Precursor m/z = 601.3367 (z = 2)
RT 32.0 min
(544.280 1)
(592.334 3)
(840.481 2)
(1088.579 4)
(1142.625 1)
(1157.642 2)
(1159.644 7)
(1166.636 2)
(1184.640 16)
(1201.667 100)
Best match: RERELRETL
Reliability: weak, 60%
Observed mass: 1200.659 Da
Peak identities:
1201.667: precursor
592.334: precursor-H2O++
840.481: b_6

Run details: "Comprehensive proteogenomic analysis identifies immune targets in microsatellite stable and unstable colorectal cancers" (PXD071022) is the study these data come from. The biological material was derived from Homo sapiens. Sample details: material: primary tumor tissue (large intestine); clinical group: colorectal adenocarcinoma; extract: HLA class I peptides (W6/32 immunoprecipitation). The spectra come from peptides that were not subjected to protease digestion. The data come from Orbitrap Ascend.